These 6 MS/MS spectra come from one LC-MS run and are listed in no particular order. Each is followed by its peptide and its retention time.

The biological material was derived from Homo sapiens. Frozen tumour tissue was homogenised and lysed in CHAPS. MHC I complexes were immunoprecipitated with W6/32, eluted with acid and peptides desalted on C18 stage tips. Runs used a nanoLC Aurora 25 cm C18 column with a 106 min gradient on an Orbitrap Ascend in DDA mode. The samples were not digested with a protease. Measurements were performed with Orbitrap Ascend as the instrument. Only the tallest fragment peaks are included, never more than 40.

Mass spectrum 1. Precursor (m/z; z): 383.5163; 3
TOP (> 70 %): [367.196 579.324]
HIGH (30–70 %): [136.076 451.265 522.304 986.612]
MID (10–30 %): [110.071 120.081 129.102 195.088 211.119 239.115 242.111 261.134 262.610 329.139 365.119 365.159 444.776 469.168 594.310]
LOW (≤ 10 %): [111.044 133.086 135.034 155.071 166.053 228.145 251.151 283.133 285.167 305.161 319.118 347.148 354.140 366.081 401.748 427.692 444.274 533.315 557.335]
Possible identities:
#1 THDDTGARYL	very high, 99%
Peak labels: 110.071 [immonium H]; 136.076 [immonium Y]; 211.119 [a2]; 228.145 [int(AR)]; 239.115 [b2]; 285.167 [int(GAR)]; 354.140 [b3]; 427.692 [b8 2+]; 451.265 [y3]; 469.168 [b4]; 522.304 [y4]; 579.324 [y5]
Recorded at 36.0 min

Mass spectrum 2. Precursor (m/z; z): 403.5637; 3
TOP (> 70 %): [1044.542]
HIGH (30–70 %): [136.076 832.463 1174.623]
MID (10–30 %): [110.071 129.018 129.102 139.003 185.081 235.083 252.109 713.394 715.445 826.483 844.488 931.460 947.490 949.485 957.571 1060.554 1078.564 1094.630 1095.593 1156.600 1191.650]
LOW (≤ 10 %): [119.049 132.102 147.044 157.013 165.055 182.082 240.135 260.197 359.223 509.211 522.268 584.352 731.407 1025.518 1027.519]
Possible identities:
#1 NHIEVRAEKL	very high, 99%
Peak labels: 110.071 [immonium H]; 132.102 [y1]; 235.083 [b2-NH3]; 252.109 [b2]; 260.197 [y2]; 715.445 [y6]; 826.483 [y7-H2O]; 844.488 [y7]; 949.485 [b8]; 957.571 [y8]; 1060.554 [b9-NH3]; 1094.630 [y9]
Recorded at 36.7 min

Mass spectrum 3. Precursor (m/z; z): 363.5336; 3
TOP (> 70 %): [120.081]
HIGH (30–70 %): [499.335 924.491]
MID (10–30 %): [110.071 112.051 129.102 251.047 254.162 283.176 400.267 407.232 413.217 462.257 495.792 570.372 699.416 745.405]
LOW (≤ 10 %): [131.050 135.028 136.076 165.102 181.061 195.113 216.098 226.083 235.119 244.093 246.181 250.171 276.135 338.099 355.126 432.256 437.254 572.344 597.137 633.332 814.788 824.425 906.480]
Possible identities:
#1 FQNEAPKRV	very high, 99%
Peak labels: 120.081 [immonium F]; 216.098 [int(NE-CO)]; 226.083 [int(NE-H2O)]; 244.093 [int(NE)]; 250.171 [y4 2+]; 276.135 [b2]; 407.232 [y7 2+]; 462.257 [y8-H2O 2+]; 499.335 [y4]; 570.372 [y5]; 699.416 [y6]; 924.491 [y8-NH3]
Recorded at 25.1 min

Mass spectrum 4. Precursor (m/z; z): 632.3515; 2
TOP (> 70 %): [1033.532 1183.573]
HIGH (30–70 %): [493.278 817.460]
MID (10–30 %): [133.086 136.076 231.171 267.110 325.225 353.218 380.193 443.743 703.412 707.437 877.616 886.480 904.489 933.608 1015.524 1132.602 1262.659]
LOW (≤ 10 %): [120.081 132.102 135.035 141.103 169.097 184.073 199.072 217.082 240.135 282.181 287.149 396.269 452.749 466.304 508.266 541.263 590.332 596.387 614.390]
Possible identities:
#1 EHILPINSEVL	high, 95%
Peak labels: 132.102 [y1]; 199.072 [int(SE-H2O)]; 217.082 [int(SE)]; 231.171 [y2]; 267.110 [b2]; 380.193 [b3]; 443.743 [b8-H2O 2+]; 452.749 [b8 2+]; 493.278 [b4]; 508.266 [b9-H2O 2+]; 541.263 [int(PINSE)]; 590.332 [b5]; 703.412 [b6]; 817.460 [b7]; 886.480 [b8-H2O]; 904.489 [b8]; 1015.524 [b9-H2O]; 1033.532 [b9]; 1132.602 [b10]
Recorded at 91.2 min

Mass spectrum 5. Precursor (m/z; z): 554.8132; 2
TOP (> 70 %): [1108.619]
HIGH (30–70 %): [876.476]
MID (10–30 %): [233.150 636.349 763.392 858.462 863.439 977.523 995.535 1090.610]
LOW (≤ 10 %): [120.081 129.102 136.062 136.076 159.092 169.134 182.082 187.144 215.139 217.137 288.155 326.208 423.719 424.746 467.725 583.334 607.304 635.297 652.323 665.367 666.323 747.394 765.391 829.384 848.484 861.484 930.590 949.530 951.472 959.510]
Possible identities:
#1 RPYSMKLTI	very high, 99%
Peak labels: 136.076 [immonium Y]; 215.139 [y2-H2O]; 233.150 [y2]; 607.304 [a5]; 635.297 [b5]; 763.392 [b6]; 848.484 [a7]; 858.462 [b7-H2O]; 876.476 [b7]; 949.530 [a8]; 959.510 [b8-H2O]; 977.523 [b8]; 1108.619 [parent]
Recorded at 69.6 min

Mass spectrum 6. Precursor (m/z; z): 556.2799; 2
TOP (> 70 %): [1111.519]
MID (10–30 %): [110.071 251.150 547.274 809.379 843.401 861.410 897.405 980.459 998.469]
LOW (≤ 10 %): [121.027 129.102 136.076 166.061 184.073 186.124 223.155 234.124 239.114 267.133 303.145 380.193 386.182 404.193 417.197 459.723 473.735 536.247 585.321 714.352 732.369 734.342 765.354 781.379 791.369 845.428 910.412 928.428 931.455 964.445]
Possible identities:
#1 IHEGAVTHTF	very high, 99%
Peak labels: 110.071 [immonium H]; 223.155 [a2]; 239.114 [int(TH)]; 251.150 [b2]; 267.133 [y2]; 380.193 [b3]; 386.182 [y3-H2O]; 404.193 [y3]; 547.274 [parent-H2O 2+]; 714.352 [y7-H2O]; 732.369 [y7]; 843.401 [y8-H2O]; 845.428 [b8]; 861.410 [y8]; 980.459 [y9-H2O]; 998.469 [y9]
Recorded at 38.6 min